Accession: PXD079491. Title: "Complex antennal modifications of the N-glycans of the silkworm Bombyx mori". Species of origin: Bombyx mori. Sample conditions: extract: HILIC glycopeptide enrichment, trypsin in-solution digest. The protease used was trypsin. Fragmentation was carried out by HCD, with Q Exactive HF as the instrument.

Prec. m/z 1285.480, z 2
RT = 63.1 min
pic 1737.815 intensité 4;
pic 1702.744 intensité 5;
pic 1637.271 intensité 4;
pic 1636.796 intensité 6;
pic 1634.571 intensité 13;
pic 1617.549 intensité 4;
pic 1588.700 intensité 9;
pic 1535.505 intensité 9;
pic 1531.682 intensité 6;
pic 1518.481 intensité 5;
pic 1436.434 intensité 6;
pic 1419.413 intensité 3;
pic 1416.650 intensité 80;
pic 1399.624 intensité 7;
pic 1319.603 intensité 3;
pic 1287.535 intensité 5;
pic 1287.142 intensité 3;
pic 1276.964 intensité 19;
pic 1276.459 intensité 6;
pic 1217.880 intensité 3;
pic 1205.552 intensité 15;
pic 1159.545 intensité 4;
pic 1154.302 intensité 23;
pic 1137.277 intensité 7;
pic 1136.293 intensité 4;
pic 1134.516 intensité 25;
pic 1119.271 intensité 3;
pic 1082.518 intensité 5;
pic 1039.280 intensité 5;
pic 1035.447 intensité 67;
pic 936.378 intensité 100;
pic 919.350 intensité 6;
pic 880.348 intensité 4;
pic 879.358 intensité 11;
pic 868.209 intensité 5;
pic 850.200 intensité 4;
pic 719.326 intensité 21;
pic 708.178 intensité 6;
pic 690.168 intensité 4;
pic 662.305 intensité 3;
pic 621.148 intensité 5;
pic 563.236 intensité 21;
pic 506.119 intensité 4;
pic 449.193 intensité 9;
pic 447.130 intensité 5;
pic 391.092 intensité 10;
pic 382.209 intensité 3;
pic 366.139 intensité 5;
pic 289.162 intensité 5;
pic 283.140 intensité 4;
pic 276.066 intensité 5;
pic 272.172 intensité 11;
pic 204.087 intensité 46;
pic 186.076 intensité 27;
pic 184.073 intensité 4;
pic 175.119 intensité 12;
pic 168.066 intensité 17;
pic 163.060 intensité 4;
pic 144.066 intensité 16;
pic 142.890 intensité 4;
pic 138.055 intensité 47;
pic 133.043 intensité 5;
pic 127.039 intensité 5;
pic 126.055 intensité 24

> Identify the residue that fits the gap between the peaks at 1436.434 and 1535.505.
Between the peaks lies a gap of 99.071, matching valine (V), for which the residue mass is 99.068.

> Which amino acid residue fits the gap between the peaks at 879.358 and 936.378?
It works out to 57.020, which fits glycine (G) (residue mass 57.021).

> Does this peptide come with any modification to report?
Yes, it is modified: carbamidomethylation on C3, carbamidomethylation on C7, carbamidomethylation on C17 and carbamidomethylation on C21.

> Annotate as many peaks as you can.
175.119 y1 +R; 289.162 y2 +N; 449.193 y3 +C(cam); 563.236 y4 +N; 662.305 y5 +V; 719.326 y6 +G; 879.358 y7 +C(cam); 936.378 y8 +G; 1035.447 y9 +V; 1134.516 y10 +V; 1205.552 y11 +A; 1319.603 y12 +N; 1416.650 y13 +P; 1531.682 y14 +D; 1588.700 y15 +G; 1702.744 y16 +N; 391.092 b3 +DDC(cam); 506.119 b4 +D; 621.148 b5 +D; 708.178 b6 +S; 868.209 b7 +C(cam); 1039.280 b9 +NG; 1154.302 b10 +D; 1436.434 b13 +PNA; 1535.505 b14 +V; 1634.571 b15 +V; 919.350 y8-NH3; 1399.624 y13-NH3; 690.168 b6-H2O; 850.200 b7-H2O; 1136.293 b10-H2O; 1137.277 b10-NH3; 1419.413 b13-NH3; 1518.481 b14-NH3; 1617.549 b15-NH3; 1276.459 precursor-H2O++; 1276.964 precursor-NH3++; 276.066 int DC(cam); 283.140 int PNA; 382.209 int PNAV; 447.130 int C(cam)NGD; 133.043 imm(C(cam))

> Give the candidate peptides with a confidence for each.
DDC(cam)DDSC(cam)NGDPNAVVGC(cam)GVNC(cam)NR, secure, 99%